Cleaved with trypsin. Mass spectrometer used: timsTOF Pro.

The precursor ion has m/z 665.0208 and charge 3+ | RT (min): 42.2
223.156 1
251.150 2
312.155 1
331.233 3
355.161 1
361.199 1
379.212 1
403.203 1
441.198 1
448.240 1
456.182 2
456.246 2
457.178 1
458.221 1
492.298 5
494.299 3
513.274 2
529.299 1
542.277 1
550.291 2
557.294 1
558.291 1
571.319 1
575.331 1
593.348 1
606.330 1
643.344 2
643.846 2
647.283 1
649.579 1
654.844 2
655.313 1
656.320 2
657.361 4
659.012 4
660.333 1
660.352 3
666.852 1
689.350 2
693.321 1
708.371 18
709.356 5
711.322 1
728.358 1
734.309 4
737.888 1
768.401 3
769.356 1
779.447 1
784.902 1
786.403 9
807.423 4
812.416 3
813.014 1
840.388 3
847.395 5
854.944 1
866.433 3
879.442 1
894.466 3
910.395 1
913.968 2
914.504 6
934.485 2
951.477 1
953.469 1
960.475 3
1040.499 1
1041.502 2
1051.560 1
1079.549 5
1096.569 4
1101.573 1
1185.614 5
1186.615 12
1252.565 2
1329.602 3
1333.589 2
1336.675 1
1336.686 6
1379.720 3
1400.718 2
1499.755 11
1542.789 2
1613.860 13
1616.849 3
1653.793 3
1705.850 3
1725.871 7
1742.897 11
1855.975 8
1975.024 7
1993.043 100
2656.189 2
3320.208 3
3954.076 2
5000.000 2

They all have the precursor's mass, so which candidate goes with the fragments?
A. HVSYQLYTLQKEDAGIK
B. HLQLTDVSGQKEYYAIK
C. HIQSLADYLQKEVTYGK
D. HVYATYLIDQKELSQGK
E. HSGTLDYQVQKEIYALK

Answer B: HLQLTDVSGQKEYYAIK.

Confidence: almost certain, 99%
Fragment ions: 223.16 a2 | 251.15 b2 | 331.23 y3 | 361.20 b3-H2O | 379.21 b3 | 458.22 int. QLTD | 492.30 b4 | 494.30 y4 | 513.27 y8-NH3(2+) | 550.29 y9(2+) | 575.33 b5-H2O | 593.35 b5 | 643.34 y11(2+) | 643.85 y11(2+)+i | 657.36 y5 | 659.01 precursor-H2O(3+) | 660.33 b12-NH3(2+) | 708.37 b6 | 768.40 y6-H2O | 786.40 y6 | 807.42 b7 | 894.47 b8 | 914.50 y7 | 951.48 b9 | 1051.56 a10 | 1079.55 b10 | 1186.62 y10 | 1336.69 b12 | 1400.72 y12 | 1499.76 b13 | 1725.87 y15-NH3 | 1742.90 y15 | 1855.98 y16 | 1993.04 precursor